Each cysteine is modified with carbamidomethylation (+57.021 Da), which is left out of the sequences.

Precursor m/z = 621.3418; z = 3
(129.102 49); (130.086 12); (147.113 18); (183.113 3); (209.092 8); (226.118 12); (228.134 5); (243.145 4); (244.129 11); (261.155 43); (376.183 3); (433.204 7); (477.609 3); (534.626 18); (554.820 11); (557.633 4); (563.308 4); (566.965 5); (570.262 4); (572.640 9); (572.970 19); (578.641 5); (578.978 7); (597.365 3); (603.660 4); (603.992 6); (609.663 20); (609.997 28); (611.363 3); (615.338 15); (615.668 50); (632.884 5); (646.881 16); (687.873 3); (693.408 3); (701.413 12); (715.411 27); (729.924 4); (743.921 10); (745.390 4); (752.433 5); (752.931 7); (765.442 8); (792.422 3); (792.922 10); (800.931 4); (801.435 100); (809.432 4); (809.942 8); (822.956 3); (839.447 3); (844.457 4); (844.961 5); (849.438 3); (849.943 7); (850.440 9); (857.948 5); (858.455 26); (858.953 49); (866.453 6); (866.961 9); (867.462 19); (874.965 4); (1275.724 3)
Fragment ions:
| m/z | ion |
|---|---|
| 147.113 | y1 |
| 261.155 | y2 |
| 376.183 | y3 |
| 433.204 | y4 |
| 570.262 | y5 |
| 874.965 | y16(2+) |
| 228.134 | b2 |
| 839.447 | b8 |
| 554.820 | b10(2+) |
| 611.363 | b11(2+) |
| 646.881 | b12(2+) |
| 715.411 | b13(2+) |
| 743.921 | b14(2+) |
| 801.435 | b15(2+) |
| 858.455 | b16(2+) |
| 129.102 | y1-18 |
| 130.086 | y1-17 |
| 243.145 | y2-18 |
| 244.129 | y2-17 |
| 809.432 | y15-17(2+) |
| 866.453 | y16-17(2+) |
| 1275.724 | b12-17 |
| 792.422 | b15-18(2+) |
| 792.922 | b15-17(2+) |
| 849.943 | b16-17(2+) |
| 615.338 | p-18(3+) |
| 615.668 | p-17(3+) |
| 850.440 | b16-17(2+) isotope |
| 858.953 | b16(2+) isotope |
| 866.961 | y16-17(2+) isotope |
| 867.462 | y16-17(2+) 2nd isotope |
Peptide call: LNNGRVANLRIAHGDNK
Conf.: confident, 99%
PTMs: none; Molecular formula: C77H132N30O24; Theoretical neutral mass: 1861.0031 Da; Precursor mass error: +0.3 ppm; Share of listed intensity explained: 69%; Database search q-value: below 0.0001; Precursor neutral mass: 1861.004 Da

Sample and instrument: Proteins were subjected to digestion with trypsin. Spectra were acquired by HCD fragmentation; the instrument was Orbitrap Exploris 480.